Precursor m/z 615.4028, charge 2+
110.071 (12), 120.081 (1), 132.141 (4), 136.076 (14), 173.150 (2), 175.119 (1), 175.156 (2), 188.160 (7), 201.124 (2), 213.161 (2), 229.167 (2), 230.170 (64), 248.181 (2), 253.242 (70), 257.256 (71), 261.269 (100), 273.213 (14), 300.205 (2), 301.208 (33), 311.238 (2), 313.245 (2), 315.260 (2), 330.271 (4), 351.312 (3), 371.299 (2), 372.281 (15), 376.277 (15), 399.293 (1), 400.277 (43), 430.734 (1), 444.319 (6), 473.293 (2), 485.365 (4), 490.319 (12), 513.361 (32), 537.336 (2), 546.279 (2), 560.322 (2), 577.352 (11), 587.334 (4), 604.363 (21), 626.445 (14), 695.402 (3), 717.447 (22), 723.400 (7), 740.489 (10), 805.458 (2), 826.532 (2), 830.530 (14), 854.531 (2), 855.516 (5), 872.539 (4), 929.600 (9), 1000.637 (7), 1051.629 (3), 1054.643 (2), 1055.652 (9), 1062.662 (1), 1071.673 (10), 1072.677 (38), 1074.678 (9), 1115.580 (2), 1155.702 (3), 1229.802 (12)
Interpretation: (+229.16)-AVIINNK(+229.16) - 0.98
Modified residues: a TMT 6/10/11-plex tag on the N-terminus and a TMT 6/10/11-plex tag on K7
Chemical formula: C50[13C]8H102N12[15N]2O14
Precursor error: +0.1 ppm
Matched intensity: 44%
Cleavages seen: 6 of 6
Neutral mass: 1228.791 Da
Order not shown by the fragments: none
Assignments: 230.170 = cleaved tag, 400.277 = b2, 301.208 = b1, 513.361 = b3, 717.447 = y4, 604.363 = y3, 376.277 = y1, 372.281 = a2, 273.213 = a1, 626.445 = b4, 830.530 = y5, 490.319 = y2, 1229.802 = prec, 740.489 = b5, 929.600 = y6, 485.365 = a3, 587.334 = y3-NH3, 854.531 = b6, 473.293 = y2-NH3, 826.532 = a6

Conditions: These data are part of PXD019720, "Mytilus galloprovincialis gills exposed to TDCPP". Taxonomy: Mytilus galloprovincialis. Protein cleavage by trypsin. The instrument was LTQ Orbitrap Elite.